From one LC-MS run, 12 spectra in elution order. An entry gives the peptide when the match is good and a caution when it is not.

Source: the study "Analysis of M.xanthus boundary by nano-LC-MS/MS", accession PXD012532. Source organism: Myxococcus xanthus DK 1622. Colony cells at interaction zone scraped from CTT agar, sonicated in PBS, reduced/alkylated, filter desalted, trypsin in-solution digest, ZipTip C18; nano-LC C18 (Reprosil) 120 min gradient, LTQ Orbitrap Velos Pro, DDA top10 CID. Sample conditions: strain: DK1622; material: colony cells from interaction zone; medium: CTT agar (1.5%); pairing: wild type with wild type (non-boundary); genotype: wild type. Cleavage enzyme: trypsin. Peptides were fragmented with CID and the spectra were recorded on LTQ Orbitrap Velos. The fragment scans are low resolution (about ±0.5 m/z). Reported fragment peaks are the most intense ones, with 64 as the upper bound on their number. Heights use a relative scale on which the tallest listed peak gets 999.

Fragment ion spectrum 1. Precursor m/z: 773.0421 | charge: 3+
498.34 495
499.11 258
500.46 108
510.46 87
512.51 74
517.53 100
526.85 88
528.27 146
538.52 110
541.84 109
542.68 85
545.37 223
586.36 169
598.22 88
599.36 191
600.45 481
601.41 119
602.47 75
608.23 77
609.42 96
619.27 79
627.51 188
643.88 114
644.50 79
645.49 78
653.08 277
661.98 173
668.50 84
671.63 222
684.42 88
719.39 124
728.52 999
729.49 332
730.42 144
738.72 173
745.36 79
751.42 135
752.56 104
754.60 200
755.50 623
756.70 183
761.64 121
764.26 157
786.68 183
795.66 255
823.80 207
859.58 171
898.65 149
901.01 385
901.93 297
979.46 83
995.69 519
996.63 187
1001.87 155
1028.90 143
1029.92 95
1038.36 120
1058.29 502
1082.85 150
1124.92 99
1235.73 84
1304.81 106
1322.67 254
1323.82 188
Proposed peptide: TTNTVYEHC[Carbamidomethyl]ESPGLGAGVTVPK
Assignment confidence: 0.90
Molecular formula: C99H157N27O35S
Calculated monoisotopic mass: 2316.1056 Da
Error: -0.5 ppm
Source protein: Lipoprotein (MXAN_7333, Q1CVX7)
Observed mass: 2316.104 Da
Marked peaks: 498.34 y(11)²⁺ | 541.84 y(12)²⁺ | 600.45 y(6) | 601.41 y(6) M+1 | 661.98 b(11)²⁺ | 671.63 y(7) | 728.52 y(8) | 729.49 y(8) M+1 | 795.66 b(14)²⁺ | 859.58 b(16)²⁺ | 898.65 y(10) | 901.01 y(17)²⁺ | 995.69 y(11) | 996.63 y(11) M+1 | 1058.29 y(20)²⁺ | 1082.85 y(12) | 1235.73 b(10) | 1322.67 b(11) | 1323.82 b(11) M+1

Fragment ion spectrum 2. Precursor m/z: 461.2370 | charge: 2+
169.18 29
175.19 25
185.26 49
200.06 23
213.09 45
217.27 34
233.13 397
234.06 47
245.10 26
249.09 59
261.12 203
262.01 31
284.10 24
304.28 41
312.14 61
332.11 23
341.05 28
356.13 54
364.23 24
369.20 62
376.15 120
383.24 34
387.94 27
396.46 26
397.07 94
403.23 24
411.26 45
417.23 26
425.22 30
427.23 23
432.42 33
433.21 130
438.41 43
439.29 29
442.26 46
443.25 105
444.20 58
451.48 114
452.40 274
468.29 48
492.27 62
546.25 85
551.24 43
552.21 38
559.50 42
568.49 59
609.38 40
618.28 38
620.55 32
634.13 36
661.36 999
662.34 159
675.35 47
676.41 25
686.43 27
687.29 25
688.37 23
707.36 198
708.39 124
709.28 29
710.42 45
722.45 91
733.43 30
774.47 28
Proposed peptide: FIDLEER
Assignment confidence: 0.99
Molecular formula: C41H64N10O14
Calculated monoisotopic mass: 920.4603 Da
Error: -1.0 ppm
Source protein: ornithine aminotransferase (rocD, Q1CVT9)
Observed mass: 920.459 Da
Marked peaks: 175.19 y(1) | 233.13 a(2) | 261.12 b(2) | 304.28 y(2) | 376.15 b(3) | 433.21 y(3) | 452.40 precursor-H2O²⁺ | 546.25 y(4) | 618.28 b(5) | 661.36 y(5) | 662.34 y(5) M+1

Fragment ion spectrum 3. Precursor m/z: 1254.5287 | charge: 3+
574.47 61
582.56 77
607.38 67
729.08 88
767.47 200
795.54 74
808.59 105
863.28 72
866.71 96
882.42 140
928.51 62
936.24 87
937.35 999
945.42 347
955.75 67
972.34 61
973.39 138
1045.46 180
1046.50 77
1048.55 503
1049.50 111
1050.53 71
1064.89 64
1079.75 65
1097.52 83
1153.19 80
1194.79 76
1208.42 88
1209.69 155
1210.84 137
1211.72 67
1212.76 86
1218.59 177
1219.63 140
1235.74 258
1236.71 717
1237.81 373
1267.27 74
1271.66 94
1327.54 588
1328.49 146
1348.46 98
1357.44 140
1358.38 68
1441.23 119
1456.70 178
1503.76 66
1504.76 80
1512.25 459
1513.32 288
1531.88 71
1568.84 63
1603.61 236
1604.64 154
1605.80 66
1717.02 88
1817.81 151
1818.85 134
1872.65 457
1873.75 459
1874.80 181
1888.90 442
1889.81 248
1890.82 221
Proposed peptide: AYGFGNQPGRPGSGAN[Deamidated]GQTAPGDFEGPQYDC[Carbamidomethyl]GTGGC[Carbamidomethyl]R
Assignment confidence: 0.45
Lower-ranked matches: AYGFGNQPGR[Deamidated]PGSGANGQTAPGDFEGPQYDC[Carbamidomethyl]GTGGC[Carbamidomethyl]R, 0.05; AYGFGNQPGRPGSGANGQ[Deamidated]TAPGDFEGPQYDC[Carbamidomethyl]GTGGC[Carbamidomethyl]R, 0.05; AYGFGN[Deamidated]QPGRPGSGANGQTAPGDFEGPQYDC[Carbamidomethyl]GTGGC[Carbamidomethyl]R, 0.05
Same sequence; the site is what is uncertain.
Observed mass: 3760.564 Da
Marked peaks (first sequence): 607.38 y(6) | 729.08 y(13)²⁺ | 767.47 y(7) | 795.54 b(17)²⁺ | 882.42 y(8) | 937.35 y(17)²⁺ or b(20)-NH3²⁺ | 945.42 b(20)²⁺ | 972.34 y(18)²⁺ | 1045.46 y(9) | 1046.50 y(9) M+1 | 1048.55 b(10) | 1049.50 b(10) M+1 | 1208.42 y(23)²⁺ | 1236.71 y(24)²⁺ | 1271.66 b(13)-H2O or y(25)-H2O²⁺ | 1327.54 y(12) | 1328.49 y(12) M+1 | 1357.44 y(27)²⁺ | 1456.70 y(13) | 1503.76 y(30)-H2O²⁺ | 1504.76 a(16) | 1512.25 y(30)²⁺ | 1603.61 y(14) | 1604.64 y(14) M+1 | 1872.65 y(17) | 1873.75 y(17) M+1

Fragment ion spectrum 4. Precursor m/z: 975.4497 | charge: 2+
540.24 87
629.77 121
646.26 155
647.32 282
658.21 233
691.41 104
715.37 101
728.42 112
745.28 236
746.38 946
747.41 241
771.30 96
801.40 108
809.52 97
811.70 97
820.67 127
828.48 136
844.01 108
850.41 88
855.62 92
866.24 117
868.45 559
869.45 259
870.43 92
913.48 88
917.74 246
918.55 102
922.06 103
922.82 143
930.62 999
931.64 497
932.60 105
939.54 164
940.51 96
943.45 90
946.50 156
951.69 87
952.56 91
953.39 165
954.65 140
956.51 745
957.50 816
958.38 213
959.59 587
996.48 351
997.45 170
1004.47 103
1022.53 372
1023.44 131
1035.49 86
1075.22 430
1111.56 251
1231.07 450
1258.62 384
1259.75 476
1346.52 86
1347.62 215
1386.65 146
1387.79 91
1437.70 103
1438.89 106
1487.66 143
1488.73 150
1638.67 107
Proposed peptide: GYQITQFDQPIC[Carbamidomethyl]EHGR as its M+1 isotope
Assignment confidence: 0.98
Molecular formula: C84H125N25O27S
Calculated monoisotopic mass: 1947.8897 Da
Source protein: Aspartyl/glutamyl-tRNA(Asn/Gln) amidotransferase subunit B (gatB, Q1DCA2)
Observed mass: 1948.885 Da (M+1 peak)
Marked peaks: 629.77 y(10)²⁺ | 658.21 y(5) | 691.41 b(6) | 771.30 y(6) | 850.41 y(7)-H2O | 868.45 y(7) | 869.45 y(7) M+1 | 946.50 y(15)²⁺ | 953.39 b(8) | 996.48 y(8) | 997.45 y(8) M+1 | 1111.56 y(9) | 1258.62 y(10) | 1386.65 y(11) | 1387.79 y(11) M+1 | 1487.66 y(12) | 1488.73 y(12) M+1

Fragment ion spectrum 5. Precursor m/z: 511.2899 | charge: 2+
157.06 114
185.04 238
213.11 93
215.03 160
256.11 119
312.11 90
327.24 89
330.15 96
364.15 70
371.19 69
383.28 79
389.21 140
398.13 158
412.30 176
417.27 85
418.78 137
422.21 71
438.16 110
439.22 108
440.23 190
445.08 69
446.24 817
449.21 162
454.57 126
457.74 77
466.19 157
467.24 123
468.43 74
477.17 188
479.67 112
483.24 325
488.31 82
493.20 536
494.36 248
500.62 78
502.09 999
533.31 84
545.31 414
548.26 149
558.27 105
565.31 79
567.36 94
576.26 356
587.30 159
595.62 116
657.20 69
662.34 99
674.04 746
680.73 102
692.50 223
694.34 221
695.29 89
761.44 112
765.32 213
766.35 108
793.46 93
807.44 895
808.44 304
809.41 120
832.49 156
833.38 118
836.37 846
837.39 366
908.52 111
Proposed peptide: LTDFVGTLR
Assignment confidence: 0.99
Molecular formula: C46H76N12O14
Calculated monoisotopic mass: 1020.5604 Da
Error: +4.7 ppm
Source protein: LysM domain protein (MXAN_3001, Q1D813)
Observed mass: 1020.565 Da
Marked peaks: 157.06 y(1)-H2O | 215.03 b(2) | 312.11 b(3)-H2O | 330.15 b(3) | 371.19 y(3)-H2O | 389.21 y(3) | 446.24 y(4) | 449.21 a(4) | 477.17 b(4) | 502.09 precursor-H2O²⁺ | 545.31 y(5) | 548.26 a(5) | 558.27 b(5)-H2O | 576.26 b(5) | 692.50 y(6) | 807.44 y(7) | 808.44 y(7) M+1 | 908.52 y(8)

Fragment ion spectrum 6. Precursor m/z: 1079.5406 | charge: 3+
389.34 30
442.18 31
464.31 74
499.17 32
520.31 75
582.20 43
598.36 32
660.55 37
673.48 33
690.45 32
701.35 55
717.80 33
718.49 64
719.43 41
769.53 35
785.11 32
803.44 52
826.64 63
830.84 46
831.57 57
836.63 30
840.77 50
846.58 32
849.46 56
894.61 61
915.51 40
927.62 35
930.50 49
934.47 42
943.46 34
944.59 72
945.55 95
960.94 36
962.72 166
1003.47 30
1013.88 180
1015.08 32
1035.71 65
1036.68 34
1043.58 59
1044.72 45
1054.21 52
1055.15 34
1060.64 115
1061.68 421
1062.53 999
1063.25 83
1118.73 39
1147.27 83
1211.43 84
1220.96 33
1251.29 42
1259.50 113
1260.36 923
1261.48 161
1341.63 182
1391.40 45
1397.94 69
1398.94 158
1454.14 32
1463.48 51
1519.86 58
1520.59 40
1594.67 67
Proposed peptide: VVLENYPEGQ[Deamidated]TELLEVQNHPQKPEMGTR
Assignment confidence: 0.40
Lower-ranked matches: VVLENYPEGQTELLEVQ[Deamidated]NHPQKPEMGTR, 0.20; VVLENYPEGQTELLEVQN[Deamidated]HPQKPEMGTR, 0.20; VVLENYPEGQTELLEVQNHPQ[Deamidated]KPEMGTR, 0.10
Same sequence; the site is what is uncertain.
Source protein: Glutamine--tRNA ligase (glnS, Q1D9U0)
Observed mass: 3235.600 Da
Marked peaks (first sequence): 464.31 y(4) | 690.45 y(6) | 701.35 b(6)-NH3 | 718.49 b(6) | 944.59 b(8) | 1013.88 y(26)³⁺ | 1043.58 y(9) | 1044.72 y(9) M+1 | 1054.21 y(18)²⁺ | 1118.73 y(19)²⁺ | 1147.27 y(20)²⁺ | 1211.43 y(21)²⁺ | 1260.36 y(22)²⁺ | 1341.63 y(23)²⁺ | 1398.94 y(24)²⁺ | 1463.48 y(25)²⁺ | 1519.86 y(26)²⁺

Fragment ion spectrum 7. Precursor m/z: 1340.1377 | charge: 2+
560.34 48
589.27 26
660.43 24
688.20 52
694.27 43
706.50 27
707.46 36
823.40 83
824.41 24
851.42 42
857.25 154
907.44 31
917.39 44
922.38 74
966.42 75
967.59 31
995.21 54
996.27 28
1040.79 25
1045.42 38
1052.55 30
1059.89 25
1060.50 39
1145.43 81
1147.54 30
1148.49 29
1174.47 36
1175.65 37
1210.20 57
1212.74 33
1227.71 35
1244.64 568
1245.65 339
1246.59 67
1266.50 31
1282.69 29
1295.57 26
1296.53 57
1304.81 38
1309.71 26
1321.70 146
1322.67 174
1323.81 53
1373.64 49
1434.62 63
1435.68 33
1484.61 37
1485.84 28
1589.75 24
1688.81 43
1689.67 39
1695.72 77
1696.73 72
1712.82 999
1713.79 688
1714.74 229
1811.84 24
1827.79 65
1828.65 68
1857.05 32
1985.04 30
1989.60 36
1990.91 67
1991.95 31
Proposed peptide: FIEAVGAYDPNQ[Deamidated]EPPKVEFNEER
Assignment confidence: 0.70
Lower-ranked matches: FIEAVGAYDPN[Deamidated]QEPPKVEFNEER, 0.25
Same sequence; the site is what is uncertain.
Source protein: Small ribosomal subunit protein bS16 (rpsP, Q1D6I5)
Observed mass: 2678.261 Da
Marked peaks (first sequence): 560.34 b(5) | 589.27 a(6) | 660.43 a(7) | 688.20 b(7) | 694.27 y(5) | 823.40 y(6) or a(8) | 851.42 b(8) | 857.25 y(14)²⁺ | 922.38 y(7) | 966.42 b(9) | 967.59 b(9) M+1 | 1045.42 b(10)-H2O | 1060.50 y(18)²⁺ | 1145.43 y(20)²⁺ | 1147.54 y(9) | 1210.20 y(21)²⁺ | 1244.64 y(10) | 1245.65 y(10) M+1 | 1373.64 y(11) | 1484.61 y(12)-H2O | 1695.72 y(14)-H2O | 1713.79 y(14) | 1714.74 y(14) M+1 | 1811.84 y(15)-NH3

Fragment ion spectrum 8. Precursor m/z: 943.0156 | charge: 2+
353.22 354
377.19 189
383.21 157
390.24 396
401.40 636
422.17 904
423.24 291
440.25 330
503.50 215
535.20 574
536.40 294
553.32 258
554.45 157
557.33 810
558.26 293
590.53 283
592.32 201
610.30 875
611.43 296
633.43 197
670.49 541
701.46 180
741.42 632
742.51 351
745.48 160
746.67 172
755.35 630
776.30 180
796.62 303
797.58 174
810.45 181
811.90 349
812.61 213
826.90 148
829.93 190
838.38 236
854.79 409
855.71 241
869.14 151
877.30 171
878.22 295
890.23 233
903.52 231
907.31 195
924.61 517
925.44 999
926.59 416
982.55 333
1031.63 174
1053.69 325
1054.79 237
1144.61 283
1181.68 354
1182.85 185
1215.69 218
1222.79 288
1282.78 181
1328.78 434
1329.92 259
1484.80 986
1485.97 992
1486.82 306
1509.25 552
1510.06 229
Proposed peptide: YVNPETGAAQLALRPATL
Assignment confidence: 0.99
Molecular formula: C84H137N23O26
Calculated monoisotopic mass: 1884.0105 Da
Error: +3.3 ppm
Observed mass: 1884.017 Da
Marked peaks: 377.19 b(3) | 383.21 y(4)-H2O | 401.40 y(4) | 557.33 y(5) | 558.26 y(5) M+1 | 670.49 y(6) | 741.42 y(7) | 742.51 y(7) M+1 | 755.35 y(15)²⁺ | 811.90 y(16)²⁺ | 854.79 y(8) | 855.71 y(8) M+1 | 903.52 b(9) | 982.55 y(9) | 1031.63 b(10) | 1053.69 y(10) | 1054.79 y(10) M+1 | 1144.61 b(11) | 1181.68 y(12) | 1182.85 y(12) M+1 | 1215.69 b(12) | 1282.78 y(13) | 1328.78 b(13) | 1329.92 b(13) M+1 | 1484.80 b(14) | 1485.97 b(14) M+1

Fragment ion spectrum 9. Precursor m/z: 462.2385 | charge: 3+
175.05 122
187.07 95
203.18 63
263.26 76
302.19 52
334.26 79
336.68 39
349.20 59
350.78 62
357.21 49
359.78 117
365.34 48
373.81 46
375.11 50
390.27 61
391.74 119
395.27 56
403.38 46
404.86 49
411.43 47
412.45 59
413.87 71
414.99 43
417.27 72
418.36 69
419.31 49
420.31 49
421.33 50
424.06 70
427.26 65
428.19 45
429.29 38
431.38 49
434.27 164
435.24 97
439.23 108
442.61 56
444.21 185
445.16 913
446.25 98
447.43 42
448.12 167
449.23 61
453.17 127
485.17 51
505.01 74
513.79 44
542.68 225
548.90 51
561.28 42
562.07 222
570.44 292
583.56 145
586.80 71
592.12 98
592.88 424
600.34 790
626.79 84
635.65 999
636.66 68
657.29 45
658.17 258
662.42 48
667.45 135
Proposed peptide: ADDFLRPGHIFP
Assignment confidence: 0.99
Molecular formula: C65H93N17O17
Calculated monoisotopic mass: 1383.6935 Da
Error: +0.1 ppm
Source protein: 3,4-dihydroxy-2-butanone 4-phosphate synthase (ribBA, Q1D6W6)
Observed mass: 1383.694 Da
Marked peaks: 187.07 b(2) | 263.26 y(2) | 302.19 b(3) | 359.78 b(6)²⁺ | 542.68 y(9)²⁺ | 562.07 b(10)²⁺ | 570.44 y(5) | 635.65 b(11)²⁺ | 667.45 y(6)

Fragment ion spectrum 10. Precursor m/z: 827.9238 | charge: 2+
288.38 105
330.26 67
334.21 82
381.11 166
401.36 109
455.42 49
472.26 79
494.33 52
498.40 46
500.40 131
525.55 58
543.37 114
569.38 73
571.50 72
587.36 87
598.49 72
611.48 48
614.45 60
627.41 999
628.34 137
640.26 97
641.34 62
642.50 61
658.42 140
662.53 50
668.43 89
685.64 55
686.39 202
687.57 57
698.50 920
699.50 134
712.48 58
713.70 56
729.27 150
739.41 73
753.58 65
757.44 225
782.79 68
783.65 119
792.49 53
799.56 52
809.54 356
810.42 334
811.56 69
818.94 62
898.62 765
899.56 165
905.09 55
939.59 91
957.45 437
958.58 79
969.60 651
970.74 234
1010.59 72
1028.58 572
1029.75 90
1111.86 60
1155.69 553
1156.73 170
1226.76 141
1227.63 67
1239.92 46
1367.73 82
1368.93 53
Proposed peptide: VDDVAWAAEAPLELR
Assignment confidence: 0.50
Lower-ranked matches: VDDVAWAEAAPLELR, 0.45
Different peptides fit this precursor.
Observed mass: 1653.833 Da
Marked peaks (first sequence): 288.38 y(2) | 330.26 b(3) | 401.36 a(4) | 472.26 a(5) | 500.40 b(5) | 569.38 y(10)-H2O²⁺ | 627.41 y(5) | 628.34 y(5) M+1 | 658.42 a(6) | 668.43 b(6)-H2O | 686.39 b(6) | 687.57 b(6) M+1 | 698.50 y(6) | 699.50 y(6) M+1 | 739.41 b(7)-H2O | 757.44 b(7) | 898.62 y(8) | 899.56 y(8) M+1 | 939.59 b(9)-H2O | 957.45 b(9) | 958.58 b(9) M+1 | 969.60 y(9) | 970.74 y(9) M+1 | 1010.59 b(10)-H2O | 1028.58 b(10) | 1029.75 b(10) M+1 | 1155.69 y(10) | 1156.73 y(10) M+1 | 1226.76 y(11) | 1227.63 y(11) M+1 | 1367.73 b(13) | 1368.93 b(13) M+1

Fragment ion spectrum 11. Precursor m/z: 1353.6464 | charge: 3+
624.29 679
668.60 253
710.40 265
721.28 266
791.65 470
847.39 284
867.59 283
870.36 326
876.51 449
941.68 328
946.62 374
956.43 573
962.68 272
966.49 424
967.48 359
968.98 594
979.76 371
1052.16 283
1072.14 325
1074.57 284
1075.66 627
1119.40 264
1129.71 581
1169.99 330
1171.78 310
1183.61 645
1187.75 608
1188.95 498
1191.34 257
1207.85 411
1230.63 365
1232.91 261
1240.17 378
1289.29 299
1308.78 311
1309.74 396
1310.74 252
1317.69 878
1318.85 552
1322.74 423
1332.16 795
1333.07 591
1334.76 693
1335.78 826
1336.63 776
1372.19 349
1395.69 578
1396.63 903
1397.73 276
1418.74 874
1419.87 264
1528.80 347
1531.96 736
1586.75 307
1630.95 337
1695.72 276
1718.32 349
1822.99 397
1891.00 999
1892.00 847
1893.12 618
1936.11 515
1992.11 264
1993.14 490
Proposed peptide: FDTLAIHAGQEPDPTTGAIMTPVYLTSTYVQDGPGEHK as its M+1 isotope
Assignment confidence: 0.55
Lower-ranked matches: FDTLAIHAGQ[Deamidated]EPDPTTGAIMTPVYLTSTYVQDGPGEHK, 0.10
Observed mass: 4057.917 Da (M+1 peak)
Marked peaks (first sequence): 624.29 y(6) | 867.59 y(8) or b(17)-H2O²⁺ | 876.51 b(17)²⁺ | 966.49 y(9) | 1129.71 y(10) | 1183.61 b(11) | 1230.63 y(11) | 1317.69 y(12) | 1318.85 y(12) M+1 | 1332.16 y(25)²⁺ | 1395.69 b(13) | 1418.74 y(13) | 1419.87 y(13) M+1 | 1531.96 y(14) | 1630.95 y(31)²⁺ | 1718.32 b(32)²⁺ | 1822.99 b(18) | 1891.00 y(17) | 1892.00 y(17) M+1 | 1936.11 b(19) | 1992.11 y(18)

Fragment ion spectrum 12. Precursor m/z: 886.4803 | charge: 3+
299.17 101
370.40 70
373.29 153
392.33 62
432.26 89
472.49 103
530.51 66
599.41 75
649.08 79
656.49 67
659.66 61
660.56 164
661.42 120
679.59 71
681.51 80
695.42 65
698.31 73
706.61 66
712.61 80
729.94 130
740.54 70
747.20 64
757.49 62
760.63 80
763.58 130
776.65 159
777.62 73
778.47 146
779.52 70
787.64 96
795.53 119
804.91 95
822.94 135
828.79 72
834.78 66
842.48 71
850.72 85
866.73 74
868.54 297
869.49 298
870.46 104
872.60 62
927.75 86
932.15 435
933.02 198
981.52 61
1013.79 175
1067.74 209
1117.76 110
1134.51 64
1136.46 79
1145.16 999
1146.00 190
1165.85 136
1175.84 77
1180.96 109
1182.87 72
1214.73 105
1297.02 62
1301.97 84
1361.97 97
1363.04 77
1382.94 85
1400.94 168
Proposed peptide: unknown
Observed mass: 2656.419 Da